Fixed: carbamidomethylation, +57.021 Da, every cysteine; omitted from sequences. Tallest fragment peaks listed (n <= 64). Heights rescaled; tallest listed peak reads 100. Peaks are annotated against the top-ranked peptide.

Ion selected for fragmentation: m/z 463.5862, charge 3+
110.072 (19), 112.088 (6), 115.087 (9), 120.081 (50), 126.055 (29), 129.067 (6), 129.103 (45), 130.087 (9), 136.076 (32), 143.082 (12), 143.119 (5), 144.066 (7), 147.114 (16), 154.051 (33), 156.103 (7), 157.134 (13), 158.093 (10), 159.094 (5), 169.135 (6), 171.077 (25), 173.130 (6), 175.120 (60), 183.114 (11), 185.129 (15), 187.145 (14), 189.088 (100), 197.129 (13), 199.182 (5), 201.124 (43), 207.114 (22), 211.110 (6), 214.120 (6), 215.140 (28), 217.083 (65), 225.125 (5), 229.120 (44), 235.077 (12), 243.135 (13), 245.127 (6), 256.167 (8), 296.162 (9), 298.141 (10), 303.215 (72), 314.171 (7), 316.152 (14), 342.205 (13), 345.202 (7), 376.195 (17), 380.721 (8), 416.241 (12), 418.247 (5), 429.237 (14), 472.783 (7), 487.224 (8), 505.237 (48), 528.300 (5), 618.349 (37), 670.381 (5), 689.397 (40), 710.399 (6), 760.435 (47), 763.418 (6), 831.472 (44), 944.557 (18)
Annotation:
R-17 immonium	112.09
internal-AA-28	115.09
internal-AA	143.08
internal-LA-28	157.13
y1-17	158.09
internal-LS-28	173.13
y1	175.12
internal-LS-18	183.11
internal-LA	185.13
a2	189.09
internal-LS	201.12
internal-EV-18	211.11
internal-AAA	214.12
internal-EL-28	215.14
b2	217.08
internal-EL-18	225.13
internal-EV	229.12
internal-EL	243.14
internal-LAA	256.17
internal-ELA-18	296.16
b3-18	298.14
y2	303.22
internal-ELA	314.17
b3	316.15
internal-VEL	342.21
y6^2+	345.20
y7^2+	380.72
y8^2+	416.24
y3	418.25
y9^2+	472.78
y10-18^2+	528.30
y6	689.40
y7	760.44
y8	831.47
y9	944.56
Sequence: SEVELAAALSDKR
Match confidence: secure
Next best: none
Modified residues: none | Chemical formula: C58H101N17O22 | Error: +4.4 ppm | Explained intensity: 61% | Bonds covered: 9 of 12 | From protein: Lamin-B2 (LMNB2, Q03252) | Organism: Homo sapiens | Measured neutral mass: 1387.737 Da

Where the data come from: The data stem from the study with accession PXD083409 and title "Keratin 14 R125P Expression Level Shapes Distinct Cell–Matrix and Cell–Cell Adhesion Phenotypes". Source species: Homo sapiens. Proteins were subjected to digestion with trypsin. Which instrument? Q Exactive HF.